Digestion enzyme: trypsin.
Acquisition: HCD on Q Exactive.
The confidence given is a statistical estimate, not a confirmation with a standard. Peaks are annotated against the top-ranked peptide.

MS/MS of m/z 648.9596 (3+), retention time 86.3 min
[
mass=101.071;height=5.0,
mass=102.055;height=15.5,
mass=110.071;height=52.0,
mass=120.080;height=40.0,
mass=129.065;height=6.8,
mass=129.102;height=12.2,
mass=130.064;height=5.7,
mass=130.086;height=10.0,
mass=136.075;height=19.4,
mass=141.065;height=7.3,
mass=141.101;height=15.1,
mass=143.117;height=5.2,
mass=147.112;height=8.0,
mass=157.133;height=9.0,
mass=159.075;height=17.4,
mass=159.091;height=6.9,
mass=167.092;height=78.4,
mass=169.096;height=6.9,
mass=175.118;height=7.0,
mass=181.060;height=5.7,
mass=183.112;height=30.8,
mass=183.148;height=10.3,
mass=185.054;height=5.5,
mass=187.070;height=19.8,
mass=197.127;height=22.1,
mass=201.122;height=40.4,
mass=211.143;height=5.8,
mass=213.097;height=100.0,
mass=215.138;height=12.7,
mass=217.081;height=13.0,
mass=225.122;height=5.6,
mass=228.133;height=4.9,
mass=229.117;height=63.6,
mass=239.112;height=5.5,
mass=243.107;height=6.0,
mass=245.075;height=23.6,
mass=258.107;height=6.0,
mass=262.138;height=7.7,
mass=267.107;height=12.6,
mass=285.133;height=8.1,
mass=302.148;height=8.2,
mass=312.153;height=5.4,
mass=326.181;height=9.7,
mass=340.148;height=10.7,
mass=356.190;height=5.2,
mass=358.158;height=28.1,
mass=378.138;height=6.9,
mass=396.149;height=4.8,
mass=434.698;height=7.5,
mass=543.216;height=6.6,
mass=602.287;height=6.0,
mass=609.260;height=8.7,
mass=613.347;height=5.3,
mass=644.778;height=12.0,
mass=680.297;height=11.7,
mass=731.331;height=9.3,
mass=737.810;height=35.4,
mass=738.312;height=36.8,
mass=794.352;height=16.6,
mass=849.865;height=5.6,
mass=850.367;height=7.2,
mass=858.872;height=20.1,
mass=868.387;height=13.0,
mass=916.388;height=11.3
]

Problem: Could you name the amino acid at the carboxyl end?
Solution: That is histidine (H).

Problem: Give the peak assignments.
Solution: 102.055 = immonium E, 110.071 = immonium H, 120.080 = immonium F, 159.075 = DA-CO internal, 187.070 = DA internal, 201.122 = a2, 213.097 = y1, 217.081 = DE-CO internal, 229.117 = b2, 239.112 = HE-CO internal, 245.075 = DE internal, 258.107 = DAA internal, 267.107 = HE internal, 285.133 = FH internal, 326.181 = y2, 340.148 = b3-H2O, 358.158 = b3, 378.138 = HEE-H2O internal, 396.149 = HEE internal, 434.698 = y6^2+, 543.216 = FHEE internal, 602.287 = y4, 609.260 = y9^2+, 644.778 = y10^2+, 680.297 = y11^2+, 731.331 = y5, 737.810 = y12^2+, 738.312 = y12^2+ isotope, 794.352 = y13^2+, 849.865 = y14-H2O^2+, 850.367 = y14-H2O^2+ isotope, 858.872 = y14^2+, 868.387 = y6, 916.388 = y15^2+

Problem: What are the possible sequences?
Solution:
- LDEIDAADSFHEEFLH[+57.0215] - high